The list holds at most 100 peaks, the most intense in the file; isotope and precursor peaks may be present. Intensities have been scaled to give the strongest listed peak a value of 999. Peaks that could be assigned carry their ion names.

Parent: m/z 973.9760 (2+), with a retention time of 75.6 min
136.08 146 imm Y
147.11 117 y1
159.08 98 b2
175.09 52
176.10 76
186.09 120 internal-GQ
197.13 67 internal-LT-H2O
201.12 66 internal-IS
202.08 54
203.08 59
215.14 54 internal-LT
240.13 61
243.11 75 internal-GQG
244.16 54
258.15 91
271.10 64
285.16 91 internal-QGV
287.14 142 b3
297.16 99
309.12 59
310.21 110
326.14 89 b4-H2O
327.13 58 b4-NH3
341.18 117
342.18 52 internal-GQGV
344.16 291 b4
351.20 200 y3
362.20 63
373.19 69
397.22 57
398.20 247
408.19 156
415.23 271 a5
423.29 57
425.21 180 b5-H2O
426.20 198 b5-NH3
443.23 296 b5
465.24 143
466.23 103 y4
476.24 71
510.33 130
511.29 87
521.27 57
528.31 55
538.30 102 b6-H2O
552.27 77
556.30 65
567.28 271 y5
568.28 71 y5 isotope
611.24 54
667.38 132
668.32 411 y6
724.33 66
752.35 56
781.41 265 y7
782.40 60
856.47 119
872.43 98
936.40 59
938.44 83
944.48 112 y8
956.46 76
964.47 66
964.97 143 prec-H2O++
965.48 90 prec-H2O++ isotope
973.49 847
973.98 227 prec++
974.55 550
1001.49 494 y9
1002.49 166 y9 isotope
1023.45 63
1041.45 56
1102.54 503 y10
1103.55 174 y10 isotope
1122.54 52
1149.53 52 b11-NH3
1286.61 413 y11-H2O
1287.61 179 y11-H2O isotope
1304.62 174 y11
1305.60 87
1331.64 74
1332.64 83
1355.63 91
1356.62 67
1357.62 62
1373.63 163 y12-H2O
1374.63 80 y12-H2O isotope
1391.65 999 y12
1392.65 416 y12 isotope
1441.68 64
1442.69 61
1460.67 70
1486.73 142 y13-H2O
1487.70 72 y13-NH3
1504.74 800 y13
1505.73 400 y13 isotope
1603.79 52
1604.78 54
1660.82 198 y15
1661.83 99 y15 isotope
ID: TGQGVISW(+15.99)TGYLTTDGFK
Certainty: 0.90
Alternative assignments: -
Cleavages seen: 15 of 17 | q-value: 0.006 | Observed mass: 1945.937 Da

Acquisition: Origin (species): Segatella baroniae B14. Conditions of this sample: strain: B14; material: cells; medium: M2-B. Protease used: trypsin. Mass spectrometer: Q Exactive HF. Fragmentation method: HCD.